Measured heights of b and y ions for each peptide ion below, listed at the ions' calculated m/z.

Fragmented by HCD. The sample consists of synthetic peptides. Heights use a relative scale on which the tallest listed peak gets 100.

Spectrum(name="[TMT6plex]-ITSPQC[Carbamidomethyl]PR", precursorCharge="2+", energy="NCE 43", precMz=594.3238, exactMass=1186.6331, mz=np.array([175.119, 272.172, 329.160, 343.254, 432.202, 444.302, 531.334, 560.261, 628.387, 657.314, 744.346, 756.445, 845.393, 916.476]), intensity=np.array([24, 40, 3, 56, 12, 34, 100, 3, 2, 32, 22, 37, 55, 9]), assignment=["y1", "y2", "y5++", "b1", "y3", "b2", "b3", "y4", "b4", "y5", "y6", "b5", "y7", "b6"])

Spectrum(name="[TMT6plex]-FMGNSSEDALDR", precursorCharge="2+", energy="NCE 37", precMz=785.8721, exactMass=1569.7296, mz=np.array([175.119, 290.146, 377.239, 403.230, 474.267, 508.279, 565.301, 589.294, 679.344, 718.337, 766.376, 805.369, 853.408, 892.401, 982.450, 1006.444, 1063.465, 1097.477, 1168.514, 1194.505, 1281.598, 1396.625]), intensity=np.array([95, 6, 39, 4, 100, 18, 10, 16, 18, 3, 15, 6, 9, 8, 10, 4, 21, 50, 16, 24, 3, 19]), assignment=["y1", "y2", "b1", "y3", "y4", "b2", "b3", "y5", "b4", "y6", "b5", "y7", "b6", "y8", "b7", "y9", "y10", "b8", "b9", "y11", "b10", "b11"])

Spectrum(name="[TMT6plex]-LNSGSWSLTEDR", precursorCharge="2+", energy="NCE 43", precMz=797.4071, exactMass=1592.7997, mz=np.array([175.119, 290.146, 343.254, 419.188, 457.297, 520.236, 544.329, 601.351, 633.320, 688.383, 720.352, 874.462, 906.432, 961.494, 993.464, 1050.485, 1074.578, 1137.517, 1251.560]), intensity=np.array([100, 40, 30, 5, 19, 7, 9, 15, 5, 32, 7, 12, 3, 15, 3, 3, 3, 5, 9]), assignment=["y1", "y2", "b1", "y3", "b2", "y4", "b3", "b4", "y5", "b5", "y6", "b6", "y7", "b7", "y8", "y9", "b8", "y10", "y11"])

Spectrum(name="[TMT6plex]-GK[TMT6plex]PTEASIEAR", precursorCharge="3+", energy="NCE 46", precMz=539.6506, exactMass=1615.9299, mz=np.array([175.119, 246.156, 287.192, 322.728, 371.255, 375.199, 421.779, 486.300, 521.818, 565.335, 575.315, 621.877, 644.450, 646.352, 665.880, 686.398, 775.394, 876.442, 973.495, 1042.630, 1129.662]), intensity=np.array([71, 100, 15, 11, 1, 6, 11, 57, 40, 46, 9, 4, 4, 27, 2, 4, 8, 7, 37, 3, 3]), assignment=["y1", "y2", "b1", "b2++", "b3++", "y3", "b4++", "b5++", "b6++", "b7++", "y5", "b8++", "b2", "y6", "y10++", "b9++", "y7", "y8", "y9", "b6", "b7"])

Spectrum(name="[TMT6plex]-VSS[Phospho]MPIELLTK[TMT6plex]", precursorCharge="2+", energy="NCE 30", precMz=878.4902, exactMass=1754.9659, mz=np.array([329.239, 376.276, 416.271, 477.323, 590.407, 703.492, 714.310, 832.534, 1042.671, 1053.489, 1173.711]), intensity=np.array([49, 58, 23, 33, 19, 30, 12, 8, 100, 11, 52]), assignment=["b1", "y1", "b2", "y2", "y3", "y4", "b4", "y5", "y7", "b7", "y8"])